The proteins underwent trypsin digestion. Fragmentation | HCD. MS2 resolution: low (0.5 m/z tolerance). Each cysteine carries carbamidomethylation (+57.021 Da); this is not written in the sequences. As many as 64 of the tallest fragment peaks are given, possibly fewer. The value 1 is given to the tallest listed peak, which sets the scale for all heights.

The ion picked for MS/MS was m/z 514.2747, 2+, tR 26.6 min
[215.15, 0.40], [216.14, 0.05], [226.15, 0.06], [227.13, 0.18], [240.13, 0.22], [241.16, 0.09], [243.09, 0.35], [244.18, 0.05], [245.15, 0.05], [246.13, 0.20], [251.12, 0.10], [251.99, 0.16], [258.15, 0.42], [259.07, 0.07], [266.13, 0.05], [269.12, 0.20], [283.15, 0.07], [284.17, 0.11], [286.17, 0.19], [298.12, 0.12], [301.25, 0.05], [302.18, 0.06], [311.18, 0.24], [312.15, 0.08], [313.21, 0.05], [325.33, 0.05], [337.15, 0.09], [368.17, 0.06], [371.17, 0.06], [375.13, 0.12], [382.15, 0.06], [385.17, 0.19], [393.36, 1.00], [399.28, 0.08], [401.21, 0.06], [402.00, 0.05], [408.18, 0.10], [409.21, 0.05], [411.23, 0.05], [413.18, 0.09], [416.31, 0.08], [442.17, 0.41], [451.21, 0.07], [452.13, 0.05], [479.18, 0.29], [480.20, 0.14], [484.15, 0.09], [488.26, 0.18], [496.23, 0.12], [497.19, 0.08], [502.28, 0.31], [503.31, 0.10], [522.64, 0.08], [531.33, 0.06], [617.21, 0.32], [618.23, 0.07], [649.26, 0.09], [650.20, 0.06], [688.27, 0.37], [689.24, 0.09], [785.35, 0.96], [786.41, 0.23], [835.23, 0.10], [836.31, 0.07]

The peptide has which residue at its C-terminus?
R (arginine).

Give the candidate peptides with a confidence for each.
* IEPAEIEAR | 99%

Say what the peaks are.
a2	215.15
b2	243.09
y2	246.13
y3	375.13
y7^2+	393.36
b4	411.23
y4	488.26
y5	617.21
y5 13C	618.23
y6	688.27
y6 13C	689.24
y7	785.35
y7 13C	786.41

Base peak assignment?
The ion observed at m/z 393.36 is y7^2+. It represents the last 7 residues (PAEIEAR), charge 2+.

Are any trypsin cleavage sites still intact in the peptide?
Zero missed sites.

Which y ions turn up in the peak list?
y2, y3, y4, y5, y6 and y7.